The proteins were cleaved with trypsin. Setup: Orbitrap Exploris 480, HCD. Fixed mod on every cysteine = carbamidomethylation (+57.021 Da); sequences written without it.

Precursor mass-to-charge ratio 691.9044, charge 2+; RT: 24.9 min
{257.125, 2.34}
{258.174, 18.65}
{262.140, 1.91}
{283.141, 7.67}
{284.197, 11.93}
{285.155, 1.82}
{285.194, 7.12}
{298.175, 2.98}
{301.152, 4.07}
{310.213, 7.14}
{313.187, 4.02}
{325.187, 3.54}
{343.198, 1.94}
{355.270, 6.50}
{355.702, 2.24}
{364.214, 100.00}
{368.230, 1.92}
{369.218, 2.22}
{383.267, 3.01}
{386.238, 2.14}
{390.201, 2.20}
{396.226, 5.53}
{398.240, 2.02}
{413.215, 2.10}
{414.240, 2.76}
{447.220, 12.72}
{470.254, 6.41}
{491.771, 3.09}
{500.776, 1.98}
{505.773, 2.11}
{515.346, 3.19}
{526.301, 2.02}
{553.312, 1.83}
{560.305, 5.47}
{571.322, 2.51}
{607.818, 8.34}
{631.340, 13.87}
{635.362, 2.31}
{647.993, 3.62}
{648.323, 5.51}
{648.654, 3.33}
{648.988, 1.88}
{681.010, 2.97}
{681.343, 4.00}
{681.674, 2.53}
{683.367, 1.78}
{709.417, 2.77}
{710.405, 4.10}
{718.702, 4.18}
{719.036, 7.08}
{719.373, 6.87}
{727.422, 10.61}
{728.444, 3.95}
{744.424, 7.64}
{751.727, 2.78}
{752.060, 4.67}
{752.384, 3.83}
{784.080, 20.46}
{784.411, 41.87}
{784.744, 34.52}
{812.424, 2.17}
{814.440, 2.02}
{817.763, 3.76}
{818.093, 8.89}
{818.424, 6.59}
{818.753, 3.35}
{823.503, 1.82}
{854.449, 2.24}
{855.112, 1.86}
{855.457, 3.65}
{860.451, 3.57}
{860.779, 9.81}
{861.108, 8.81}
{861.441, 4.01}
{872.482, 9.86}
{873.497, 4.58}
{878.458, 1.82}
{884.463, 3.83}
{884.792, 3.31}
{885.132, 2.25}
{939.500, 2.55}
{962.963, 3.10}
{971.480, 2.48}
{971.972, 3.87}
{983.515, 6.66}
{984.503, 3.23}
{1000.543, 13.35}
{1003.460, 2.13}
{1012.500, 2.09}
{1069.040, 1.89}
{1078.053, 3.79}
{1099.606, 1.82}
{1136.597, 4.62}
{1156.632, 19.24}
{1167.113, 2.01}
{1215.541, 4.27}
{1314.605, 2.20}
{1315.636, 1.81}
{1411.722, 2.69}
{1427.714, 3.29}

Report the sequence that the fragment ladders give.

With m/z 691.9044 and charge 2+, the precursor has a neutral mass of 1381.794 Da.

The y ladder begins at 19.018 (water plus a proton) and is read from the C-terminus:
y2 262.140: +243.122 = perhaps D + K, or R + S (order unknown)
y ion 390.201: +128.061 = perhaps Q, or A + G (order unknown)
y ion 447.220: +57.019 = G
y ion 560.305: +113.085 = L/I
y ion 631.340: +71.035 = A
y ion 744.424: +113.084 = L/I
y ion 872.482: +128.058 = Q
y ion 1000.543: +128.061 = Q
y ion 1099.606: +99.063 = V
y ion 1156.632: +57.026 = G
Mass difference, last y ion to MH+: 226.17 = a gap consistent with L/I + L/I

b ions in order from the N-terminus, measured from a proton (1.007):
b ion 284.197: +283.190 = an unassigned stretch
b ion 383.267: +99.070 = V
b ion 823.503: +440.236 = an unassigned stretch

These singly charged ions give only part of the sequence: <226.17>GVQQLALG<128.061><243.122>. Any L could be I.

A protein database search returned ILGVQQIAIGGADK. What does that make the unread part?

The gap of 226.17 is IL, calculated 226.168.
The gap of 128.061 is GA, calculated 128.059.
The gap of 243.122 is DK, calculated 243.122.
Peptide mass: 1381.793 Da (calculated).

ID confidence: high, 99%
Peak labels:
mz,ion
1156.632,y12
631.340,y7
1000.543,y10
447.220,y5
284.197,b3
872.482,y9
744.424,y8
983.515,y10-NH3
355.270,a4
560.305,y6
855.457,y9-NH3
491.771,y10-H2O++
383.267,b4
635.362,y13++
390.201,y4
500.776,y10++
262.140,y2
823.503,b8
1099.606,y11